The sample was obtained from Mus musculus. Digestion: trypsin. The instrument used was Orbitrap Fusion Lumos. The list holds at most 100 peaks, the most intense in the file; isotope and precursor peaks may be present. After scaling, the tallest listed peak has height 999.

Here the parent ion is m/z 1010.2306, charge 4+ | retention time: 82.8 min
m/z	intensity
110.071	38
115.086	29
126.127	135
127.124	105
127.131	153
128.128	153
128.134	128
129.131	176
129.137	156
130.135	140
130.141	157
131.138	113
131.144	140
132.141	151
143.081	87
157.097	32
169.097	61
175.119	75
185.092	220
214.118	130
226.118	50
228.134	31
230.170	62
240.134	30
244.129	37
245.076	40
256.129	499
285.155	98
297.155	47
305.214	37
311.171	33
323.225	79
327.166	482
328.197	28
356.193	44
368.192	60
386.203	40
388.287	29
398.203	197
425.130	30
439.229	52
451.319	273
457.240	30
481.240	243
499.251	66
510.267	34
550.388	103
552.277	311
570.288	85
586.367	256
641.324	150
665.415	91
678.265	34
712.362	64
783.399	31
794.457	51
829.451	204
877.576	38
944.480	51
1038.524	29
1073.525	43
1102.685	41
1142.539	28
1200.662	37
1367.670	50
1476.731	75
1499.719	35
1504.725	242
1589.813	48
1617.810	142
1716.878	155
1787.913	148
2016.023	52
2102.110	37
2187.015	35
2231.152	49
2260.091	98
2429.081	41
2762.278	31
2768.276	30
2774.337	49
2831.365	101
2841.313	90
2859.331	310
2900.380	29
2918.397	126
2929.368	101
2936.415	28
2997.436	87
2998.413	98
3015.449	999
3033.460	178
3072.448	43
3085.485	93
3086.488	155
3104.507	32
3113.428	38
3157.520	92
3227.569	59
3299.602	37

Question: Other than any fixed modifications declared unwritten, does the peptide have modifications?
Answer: Yes, acetylation on the N-terminus, a TMTpro tag on K28 and phosphorylation on S29.

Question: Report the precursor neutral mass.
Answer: That works out to 4036.893 Da: (m/z − 1.00728) × 4.

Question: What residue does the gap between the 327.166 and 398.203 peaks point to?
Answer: The match is alanine (A): gap 71.037, residue mass 71.037.

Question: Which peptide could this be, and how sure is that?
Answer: (+42.01)-AAAAATAAAAAAPSGGGGGGEEERLEEK(+304.21)S(+79.97)EDQDLQGLR
ID confidence: fairly high

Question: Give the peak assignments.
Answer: 115.086 (int(AA-CO)), 126.127 (reporter ion), 127.124 (reporter ion), 127.131 (reporter ion), 128.128 (reporter ion), 128.134 (reporter ion), 129.131 (reporter ion), 129.137 (reporter ion), 130.135 (reporter ion), 130.141 (reporter ion), 131.138 (reporter ion), 131.144 (reporter ion), 132.141 (reporter ion), 143.081 (int(AA)), 157.097 (a2), 169.097 (int(AP)), 175.119 (y1), 185.092 (b2), 214.118 (int(AAA)), 226.118 (int(AAT-H2O)), 228.134 (a3), 240.134 (int(AAP)), 244.129 (int(AAT)), 245.076 (int(ED)), 256.129 (b3), 285.155 (int(AAAA)), 305.214 (whole tag), 311.171 (int(AAAP)), 327.166 (b4), 328.197 (y3-NH3), 398.203 (b5), 481.240 (b6-H2O), 499.251 (b6), 552.277 (b7-H2O), 570.288 (b7), 586.367 (y5), 641.324 (b8), 712.362 (b9), 783.399 (b10), 829.451 (y7), 944.480 (y8), 1073.525 (y9), 1142.539 (y10-H3PO4), 2102.110 (y15-H3PO4), 2231.152 (y16-H3PO4), 2774.337 (y23-H3PO4), 2831.365 (y24-H3PO4), 2918.397 (y25-H3PO4), 2929.368 (y24), 3015.449 (y26-H3PO4), 3113.428 (y26), 3157.520 (y28-H3PO4), 3299.602 (y30-H3PO4)

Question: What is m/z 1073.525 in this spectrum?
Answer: m/z: 1073.525 | Ion: y9 | Description: the last 9 residues (EDQDLQGLR), charge 1+